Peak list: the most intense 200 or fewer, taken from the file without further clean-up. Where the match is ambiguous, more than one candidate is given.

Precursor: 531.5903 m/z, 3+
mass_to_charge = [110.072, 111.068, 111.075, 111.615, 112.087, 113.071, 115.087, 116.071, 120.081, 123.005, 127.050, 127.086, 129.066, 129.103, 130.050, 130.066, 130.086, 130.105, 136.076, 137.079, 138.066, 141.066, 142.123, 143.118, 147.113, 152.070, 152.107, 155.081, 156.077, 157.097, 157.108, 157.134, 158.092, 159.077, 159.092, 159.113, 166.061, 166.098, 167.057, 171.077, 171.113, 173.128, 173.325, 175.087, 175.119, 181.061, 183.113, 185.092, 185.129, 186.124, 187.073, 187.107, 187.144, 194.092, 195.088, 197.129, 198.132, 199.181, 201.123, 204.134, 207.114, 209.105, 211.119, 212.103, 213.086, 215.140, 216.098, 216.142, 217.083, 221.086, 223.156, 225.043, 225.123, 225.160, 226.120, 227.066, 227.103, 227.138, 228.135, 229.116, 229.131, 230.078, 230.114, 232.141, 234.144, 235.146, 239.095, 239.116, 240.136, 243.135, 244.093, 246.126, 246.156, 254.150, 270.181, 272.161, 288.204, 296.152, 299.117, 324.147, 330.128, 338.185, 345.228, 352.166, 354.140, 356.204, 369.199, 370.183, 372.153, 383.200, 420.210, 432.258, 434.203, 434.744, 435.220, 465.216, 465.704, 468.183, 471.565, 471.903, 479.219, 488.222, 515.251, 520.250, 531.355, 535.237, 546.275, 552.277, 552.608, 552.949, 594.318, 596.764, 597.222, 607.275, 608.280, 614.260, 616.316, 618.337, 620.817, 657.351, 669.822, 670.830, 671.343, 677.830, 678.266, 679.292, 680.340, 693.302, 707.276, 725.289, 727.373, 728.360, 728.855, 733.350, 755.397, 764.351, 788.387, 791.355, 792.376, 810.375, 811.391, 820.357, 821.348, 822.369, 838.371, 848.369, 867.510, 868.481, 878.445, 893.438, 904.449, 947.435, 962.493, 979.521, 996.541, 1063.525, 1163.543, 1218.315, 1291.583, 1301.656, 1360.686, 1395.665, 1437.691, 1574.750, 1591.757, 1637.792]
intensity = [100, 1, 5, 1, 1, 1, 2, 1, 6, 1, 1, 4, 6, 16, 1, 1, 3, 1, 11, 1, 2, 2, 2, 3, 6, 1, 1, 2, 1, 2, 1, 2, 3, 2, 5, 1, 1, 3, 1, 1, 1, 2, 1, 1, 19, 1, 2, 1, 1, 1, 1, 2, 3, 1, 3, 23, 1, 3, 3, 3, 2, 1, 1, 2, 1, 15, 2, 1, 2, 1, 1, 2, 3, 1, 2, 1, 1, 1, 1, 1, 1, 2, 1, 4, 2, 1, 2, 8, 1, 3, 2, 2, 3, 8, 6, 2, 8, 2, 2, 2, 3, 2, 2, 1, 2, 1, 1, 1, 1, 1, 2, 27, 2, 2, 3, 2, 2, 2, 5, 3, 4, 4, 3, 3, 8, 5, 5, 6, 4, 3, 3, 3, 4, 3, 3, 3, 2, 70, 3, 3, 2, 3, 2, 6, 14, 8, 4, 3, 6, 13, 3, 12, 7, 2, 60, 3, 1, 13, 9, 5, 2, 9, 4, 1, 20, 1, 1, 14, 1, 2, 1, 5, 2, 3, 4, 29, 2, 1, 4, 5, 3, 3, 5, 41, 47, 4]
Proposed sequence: HTDNEQLHWSVAR
Probability correct: 99%
Modifications: none | Error: -0.1 ppm | Intensity explained: 46% | Source protein: Beta-galactosidase (lacZ, A0A7H8UJY5) | Protein positions: 651-663 | Precursor neutral mass: 1591.749 Da | Order not fixed by the main ion series: none
Fragment matches:
110.072	immonium H
111.075	immonium H iso1
112.087	immonium R-NH3
143.118	internal VA-CO
157.108	y1-H2O
158.092	y1-NH3
159.092	immonium W
159.113	internal SV-CO
171.113	internal VA
175.119	y1
187.107	internal SV
211.119	a2
216.098	internal NE-CO
217.083	internal TD
229.131	y2-NH3
230.078	internal DN
239.116	b2
244.093	internal NE
246.156	y2
296.152	internal HW-CO
299.117	b5^2
324.147	internal HW
345.228	y3
354.140	b3
369.199	y6-H2O^2
372.153	internal NEQ
432.258	y4
434.744	y7^2
468.183	b4
488.222	b8^2
597.222	b5
618.337	y5
677.830	y11^2
707.276	b6-H2O
725.289	b6
728.360	y12^2
755.397	y6
810.375	a7
820.357	b7-H2O
821.348	b7-NH3
838.371	b7
868.481	y7
979.521	y8-NH3
996.541	y8
1437.691	y12-H2O

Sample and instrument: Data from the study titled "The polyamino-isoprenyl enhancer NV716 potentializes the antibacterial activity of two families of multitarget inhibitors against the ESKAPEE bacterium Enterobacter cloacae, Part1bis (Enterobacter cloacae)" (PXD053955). The sample was sourced from Enterobacter cloacae. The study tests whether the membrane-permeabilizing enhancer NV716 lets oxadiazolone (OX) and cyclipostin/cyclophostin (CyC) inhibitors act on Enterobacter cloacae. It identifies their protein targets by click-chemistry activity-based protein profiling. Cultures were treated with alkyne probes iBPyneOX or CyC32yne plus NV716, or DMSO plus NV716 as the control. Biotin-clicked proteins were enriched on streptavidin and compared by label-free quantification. Sample conditions: strain: ATCC 23355; material: cell lysate; extract: streptavidin enrichment of click-labelled proteins. Proteins were digested with trypsin. The instrument used was Q Exactive Plus. These are deconvoluted peaks, so an ion of higher charge, the precursor included, can appear at its 1+ m/z.